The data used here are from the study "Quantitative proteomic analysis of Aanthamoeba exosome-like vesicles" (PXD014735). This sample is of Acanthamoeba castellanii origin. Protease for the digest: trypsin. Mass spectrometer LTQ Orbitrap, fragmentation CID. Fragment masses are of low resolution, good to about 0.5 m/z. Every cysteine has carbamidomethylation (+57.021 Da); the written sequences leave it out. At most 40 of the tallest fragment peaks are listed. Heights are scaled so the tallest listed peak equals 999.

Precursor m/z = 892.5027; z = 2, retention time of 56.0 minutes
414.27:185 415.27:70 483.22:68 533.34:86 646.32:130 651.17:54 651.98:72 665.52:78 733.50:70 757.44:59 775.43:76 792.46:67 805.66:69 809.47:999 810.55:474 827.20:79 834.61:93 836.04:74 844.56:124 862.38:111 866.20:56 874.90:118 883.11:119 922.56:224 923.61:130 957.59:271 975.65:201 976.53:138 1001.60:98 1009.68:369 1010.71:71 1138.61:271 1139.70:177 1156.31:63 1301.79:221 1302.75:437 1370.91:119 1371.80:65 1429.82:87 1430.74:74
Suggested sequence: IGLAGAYESLPANLPGLK (prob. 90%)
Elemental formula: C82H134N20O24 | Share of listed intensity explained: 76% | Cleavages seen: 8 of 17 | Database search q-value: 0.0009 | Source protein: Secreted protein, putative (ACA1_061320, L8GVY8) | Residues: 675-692 | Taxon: Acanthamoeba castellanii
Identified fragments: 414.27 (y(4)), 415.27 (y(4) isotope), 483.22 (b(6)), 646.32 (b(7)), 757.44 (b(8)-H2O), 775.43 (b(8)), 792.46 (y(8)-NH3), 809.47 (y(8)), 810.55 (y(8) isotope), 836.04 (y(17)^2+), 844.56 (b(9)-H2O), 862.38 (b(9)), 922.56 (y(9)), 923.61 (y(9) isotope), 957.59 (b(10)-H2O), 975.65 (b(10)), 976.53 (b(10) isotope), 1009.68 (y(10)), 1010.71 (y(10) isotope), 1138.61 (y(11)), 1139.70 (y(11) isotope), 1301.79 (y(12)), 1370.91 (b(14)), 1371.80 (b(14) isotope), 1429.82 (y(14)), 1430.74 (y(14) isotope)